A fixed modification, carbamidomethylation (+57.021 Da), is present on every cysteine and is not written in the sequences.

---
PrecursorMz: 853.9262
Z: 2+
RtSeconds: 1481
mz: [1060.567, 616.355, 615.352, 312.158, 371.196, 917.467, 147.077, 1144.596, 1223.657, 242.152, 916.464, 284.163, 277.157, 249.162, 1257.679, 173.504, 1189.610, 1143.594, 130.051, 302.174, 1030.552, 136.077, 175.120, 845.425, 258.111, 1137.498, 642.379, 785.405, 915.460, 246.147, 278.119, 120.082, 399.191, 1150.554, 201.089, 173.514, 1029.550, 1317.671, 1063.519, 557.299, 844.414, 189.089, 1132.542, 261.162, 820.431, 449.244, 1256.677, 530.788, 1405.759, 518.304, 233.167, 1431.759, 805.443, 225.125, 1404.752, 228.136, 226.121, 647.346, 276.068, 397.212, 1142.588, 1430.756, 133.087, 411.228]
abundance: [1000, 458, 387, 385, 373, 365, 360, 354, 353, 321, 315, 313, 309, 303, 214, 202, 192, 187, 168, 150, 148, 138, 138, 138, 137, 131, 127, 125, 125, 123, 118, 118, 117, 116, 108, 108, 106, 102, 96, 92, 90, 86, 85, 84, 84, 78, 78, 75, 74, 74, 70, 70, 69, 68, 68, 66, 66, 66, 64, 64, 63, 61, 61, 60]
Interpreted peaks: 147.077 = y(1) +Q, 246.147 = y(2) +V, 557.299 = y(5) +PVD, 820.431 = b(7), 1063.519 = b(10) +GGE, 1150.554 = b(11) +S, 130.051 = y(1)-NH3, 228.136 = y(2)-H2O, 916.464 = b(9)-H2O, 1132.542 = b(11)-H2O, 120.082 = imm. F, 136.077 = imm. Y, 917.467 = b(9)-H2O isotope
Potential peptides: {"IPAVEYFGGESPVDVQ": "probable, 85%", "anything else": "unlikely, 15%"}
Mods: none
Calculated monoisotopic mass: 1705.8199 Da
Precursor mass error: +10.5 ppm
Share of listed intensity explained: 20%
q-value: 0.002
Protein match: Fatty acid synthase subunit beta (FAS1, P07149)
Species: Saccharomyces cerevisiae
Precursor neutral mass: 1705.838 Da
Specificity: one end was not made by the enzyme

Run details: This one is from Saccharomyces cerevisiae. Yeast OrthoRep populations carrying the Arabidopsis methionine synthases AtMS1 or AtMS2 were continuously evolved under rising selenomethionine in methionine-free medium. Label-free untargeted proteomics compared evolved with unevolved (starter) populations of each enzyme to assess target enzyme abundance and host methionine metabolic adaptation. Sample conditions: method: nano C18 LC, Orbitrap Fusion DDA, label-free. Digestion was done with trypsin. The fragmentation method was HCD.